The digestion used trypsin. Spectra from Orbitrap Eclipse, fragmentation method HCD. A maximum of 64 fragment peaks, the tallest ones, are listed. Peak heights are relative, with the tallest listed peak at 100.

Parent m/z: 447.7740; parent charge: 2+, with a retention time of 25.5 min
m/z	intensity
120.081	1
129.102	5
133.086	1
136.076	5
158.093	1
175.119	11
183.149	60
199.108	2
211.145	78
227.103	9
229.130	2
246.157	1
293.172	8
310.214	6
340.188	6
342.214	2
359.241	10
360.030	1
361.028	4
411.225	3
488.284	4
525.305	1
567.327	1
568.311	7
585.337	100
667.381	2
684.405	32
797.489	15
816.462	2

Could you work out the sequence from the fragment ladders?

The precursor ion (m/z 447.7740, charge 2+) has a neutral mass of 893.533 Da.

In the y series, reading runs from the C-terminus and begins at water plus a proton (19.018):
y1 175.119: +156.101 = R
y2 246.157: +71.038 = A
y3 359.241: +113.084 = L/I
y4 488.284: +129.043 = E
y5 585.337: +97.053 = P
y6 684.405: +99.068 = V
y7 797.489: +113.084 = L/I
Whole peptide (MH+) minus the last y ion: 97.05 = P

b series read N-terminus first; origin at a proton (1.007):
b2 211.145: +210.138 = perhaps L/I + P (order unknown)
b3 310.214: +99.069 = V

Match = PLVPEIAR, mass (calc.) = 893.533 Da. Note that the steps do not separate L from I.

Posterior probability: 99%
Labelled peaks:
158.093  y1-NH3
175.119  y1
183.149  a2
199.108  internal-PE-CO
211.145  b2
227.103  internal-PE
229.130  y2-NH3
246.157  y2
293.172  y5^2
310.214  b3
340.188  internal-PEI
342.214  y3-NH3
359.241  y3
411.225  internal-PEIA
488.284  y4
567.327  y5-H2O
568.311  y5-NH3
585.337  y5
667.381  y6-NH3
684.405  y6
797.489  y7